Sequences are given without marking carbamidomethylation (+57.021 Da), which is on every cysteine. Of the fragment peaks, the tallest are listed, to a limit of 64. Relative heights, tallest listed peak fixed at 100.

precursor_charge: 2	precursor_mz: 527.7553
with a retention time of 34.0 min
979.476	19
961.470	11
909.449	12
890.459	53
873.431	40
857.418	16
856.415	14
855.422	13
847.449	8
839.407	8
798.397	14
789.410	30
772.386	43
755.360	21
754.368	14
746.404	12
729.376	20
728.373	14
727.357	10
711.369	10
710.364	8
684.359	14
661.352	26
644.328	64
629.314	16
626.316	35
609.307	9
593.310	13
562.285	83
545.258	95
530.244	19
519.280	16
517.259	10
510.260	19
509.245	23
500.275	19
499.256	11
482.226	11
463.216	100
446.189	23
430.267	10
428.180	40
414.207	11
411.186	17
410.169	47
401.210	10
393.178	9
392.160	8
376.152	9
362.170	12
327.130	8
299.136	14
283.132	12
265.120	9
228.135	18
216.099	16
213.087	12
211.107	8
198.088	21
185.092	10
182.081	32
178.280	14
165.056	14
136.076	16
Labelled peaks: 182.08 is y1 +Y, 283.13 is y2 +T, 411.19 is y3 +Q, 510.26 is y4 +V, 710.36 is y6 +TV, 593.31 is z5, 909.45 is z8 +TNT, 446.19 is b4, 545.26 is b5 +V, 644.33 is b6 +V, 772.39 is b7 +Q, 873.43 is b8 +T, 362.17 is c3 +ETN, 463.22 is c4 +T, 562.29 is c5 +V, 661.35 is c6 +V, 789.41 is c7 +Q, 890.46 is c8 +T, 265.12 is y2-H2O, 393.18 is y3-H2O, 213.09 is b2-H2O, 327.13 is b3-H2O, 428.18 is b4-H2O, 626.32 is b6-H2O, 754.37 is b7-H2O, 755.36 is b7-NH3, 855.42 is b8-H2O, 856.42 is b8-NH3, 517.26 is a5, 198.09 is TN-H2O internal, 216.10 is TN internal, 228.14 is VQ internal, 136.08 is imm. Y
Best candidate: ETNTVVQTY (confidence 99%)
Molecular formula: C45H71N11O18; Calculated mass: 1053.4979 Da; Intensity explained: 68%; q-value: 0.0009; Source protein: E3 ubiquitin-protein ligase RFWD3 (RFWD3, Q6PCD5); Location: 528-536; Protein's organism: Homo sapiens; Neutral mass: 1053.496 Da; Order taken from the database: T2-N3

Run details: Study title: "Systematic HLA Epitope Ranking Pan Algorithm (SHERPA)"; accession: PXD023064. In terms of species, the sample is from Homo sapiens. No protease digestion was performed before the peptides were measured. Recorded with EThcD fragmentation (instrument: Orbitrap Fusion Lumos).